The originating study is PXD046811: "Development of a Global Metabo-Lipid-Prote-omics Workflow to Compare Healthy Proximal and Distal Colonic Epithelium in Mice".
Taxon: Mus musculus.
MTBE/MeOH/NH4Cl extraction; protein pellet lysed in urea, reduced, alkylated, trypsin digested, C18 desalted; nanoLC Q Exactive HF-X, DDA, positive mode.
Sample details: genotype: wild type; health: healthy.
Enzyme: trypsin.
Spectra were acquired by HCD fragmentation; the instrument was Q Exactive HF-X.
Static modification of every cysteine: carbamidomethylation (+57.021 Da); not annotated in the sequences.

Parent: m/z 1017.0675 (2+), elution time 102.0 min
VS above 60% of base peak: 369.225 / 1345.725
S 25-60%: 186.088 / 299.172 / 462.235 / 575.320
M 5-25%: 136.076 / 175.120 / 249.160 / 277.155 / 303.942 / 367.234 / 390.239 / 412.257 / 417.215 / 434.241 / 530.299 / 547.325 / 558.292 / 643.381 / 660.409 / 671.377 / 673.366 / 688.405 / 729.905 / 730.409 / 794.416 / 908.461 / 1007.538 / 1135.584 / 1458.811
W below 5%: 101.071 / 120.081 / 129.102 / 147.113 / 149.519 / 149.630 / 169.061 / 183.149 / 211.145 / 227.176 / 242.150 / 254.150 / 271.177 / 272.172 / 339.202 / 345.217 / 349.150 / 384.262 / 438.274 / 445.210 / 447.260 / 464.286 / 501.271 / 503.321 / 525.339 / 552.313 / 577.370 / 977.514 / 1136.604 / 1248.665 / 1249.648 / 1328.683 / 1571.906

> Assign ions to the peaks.
175.120 y1 +R, 272.172 y2 +P, 369.225 y3 +P, 794.416 y7, 908.461 y8 +N, 1007.538 y9 +V, 1135.584 y10 +Q, 1248.665 y11 +I, 1345.725 y12 +P, 673.366 y12^2, 1458.811 y13 +L, 729.905 y13^2, 1571.906 y14 +I, 186.088 b2 +GQ, 299.172 b3 +I, 462.235 b4 +Y, 575.320 b5 +I, 688.405 b6 +L, 169.061 b2-NH3, 445.210 b4-NH3, 558.292 b5-NH3, 671.377 b6-NH3, 271.177 a3, 434.241 a4, 547.325 a5, 660.409 a6, 183.149 LP-CO internal, 211.145 LP internal, 227.176 IL internal, 242.150 QI internal, 249.160 IY-CO internal, 277.155 IY internal, 339.202 PIQ internal, 390.239 IYI internal, 438.274 PIQV internal, 503.321 IYIL internal, 552.313 PIQVN internal, 101.071 Q immonium, 136.076 Y immonium, 730.409 y13^2 iso1

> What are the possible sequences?
GQIYILPIQVNPVNDPPR 0.99

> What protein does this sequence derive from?
Chondroitin sulfate proteoglycan 4 (Cspg4, Q8VHY0), residues 538 to 555.